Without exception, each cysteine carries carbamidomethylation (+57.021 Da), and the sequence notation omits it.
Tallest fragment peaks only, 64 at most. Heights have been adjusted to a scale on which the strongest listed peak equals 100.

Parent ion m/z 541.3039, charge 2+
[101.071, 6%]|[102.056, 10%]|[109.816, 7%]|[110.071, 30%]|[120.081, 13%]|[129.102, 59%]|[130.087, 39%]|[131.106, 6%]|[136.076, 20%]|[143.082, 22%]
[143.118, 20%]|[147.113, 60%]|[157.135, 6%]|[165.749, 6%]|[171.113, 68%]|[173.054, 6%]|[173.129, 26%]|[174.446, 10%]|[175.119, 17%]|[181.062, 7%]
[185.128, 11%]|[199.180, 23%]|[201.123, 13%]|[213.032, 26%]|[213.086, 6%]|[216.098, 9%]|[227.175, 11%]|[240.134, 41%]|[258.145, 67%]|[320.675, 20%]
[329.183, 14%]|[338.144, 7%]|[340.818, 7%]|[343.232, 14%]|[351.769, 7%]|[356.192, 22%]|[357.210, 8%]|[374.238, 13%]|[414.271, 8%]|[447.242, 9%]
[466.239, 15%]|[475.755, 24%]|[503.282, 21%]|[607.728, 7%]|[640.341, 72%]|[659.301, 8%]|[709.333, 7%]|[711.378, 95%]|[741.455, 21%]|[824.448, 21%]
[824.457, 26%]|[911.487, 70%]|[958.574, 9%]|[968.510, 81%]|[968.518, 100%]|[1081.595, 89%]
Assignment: IGSLAHENLK (very high, 99%)
Molecular formula: C47H80N14O15 | Share of listed intensity explained: 72% | Neutral mass: 1080.593 Da
Ion assignments: y1 +K 147.11 | y3 +NL 374.24 | y4 +E 503.28 | y5 +H 640.34 | y5++ 320.68 | y6 +A 711.38 | y6++ 356.19 | y7 +L 824.46 | y8 +S 911.49 | y9 +G 968.52 | b2 +IG 171.11 | b3 +S 258.15 | y1-H2O 129.10 | y1-NH3 130.09 | y3-NH3 357.21 | y8-H2O++ 447.24 | y9-H2O++ 475.76 | b3-H2O 240.13 | a2 143.12 | p 1081.60 | int LA-CO 157.14 | int SL-CO 173.13 | int LA 185.13 | int SL 201.12 | int GSLA 329.18 | int AHE 338.14 | imm(E) 102.06 | imm(H) 110.07

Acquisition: Sample origin: Danio rerio. Conditions of this sample: material: larval heads. The digesting enzyme was trypsin. Tandem mass spectra were obtained on Q Exactive. Note that fragments of known charge are reported as if singly charged.